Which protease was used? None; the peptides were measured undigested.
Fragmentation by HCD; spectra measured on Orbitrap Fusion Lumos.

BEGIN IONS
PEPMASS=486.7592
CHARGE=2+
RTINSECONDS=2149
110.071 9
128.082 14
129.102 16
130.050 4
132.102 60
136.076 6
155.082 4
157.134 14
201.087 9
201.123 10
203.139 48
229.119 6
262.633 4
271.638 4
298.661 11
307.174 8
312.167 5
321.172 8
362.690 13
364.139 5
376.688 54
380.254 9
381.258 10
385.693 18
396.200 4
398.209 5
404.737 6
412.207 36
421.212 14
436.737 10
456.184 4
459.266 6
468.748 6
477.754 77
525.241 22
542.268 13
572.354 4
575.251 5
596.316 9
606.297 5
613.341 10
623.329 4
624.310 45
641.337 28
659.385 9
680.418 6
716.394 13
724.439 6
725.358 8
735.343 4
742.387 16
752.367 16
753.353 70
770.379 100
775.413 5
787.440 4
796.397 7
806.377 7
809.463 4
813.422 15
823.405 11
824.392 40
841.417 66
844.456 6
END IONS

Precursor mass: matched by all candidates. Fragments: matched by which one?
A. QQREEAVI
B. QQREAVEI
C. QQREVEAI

C, sequence QQREVEAI. Number of matched b and y ions: 7 for A, 7 for B and 12 for C.

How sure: almost certain, 99%
Identified fragments: 132.102: y1, 201.087: int(EA), 201.123: int(EV-CO), 203.139: y2, 229.119: int(EV), 262.633: b4-H2O++, 271.638: b4++, 312.167: b5-H2O++, 321.172: b5++, 376.688: b6-H2O++, 385.693: b6++, 396.200: b3-NH3, 412.207: b7-H2O++, 421.212: b7++, 477.754: p-H2O++, 525.241: b4-NH3, 542.268: b4, 613.341: a5, 623.329: b5-H2O, 624.310: b5-NH3, 641.337: b5, 716.394: y6, 742.387: a6, 752.367: b6-H2O, 753.353: b6-NH3, 770.379: b6, 813.422: a7, 823.405: b7-H2O, 824.392: b7-NH3, 841.417: b7, 844.456: y7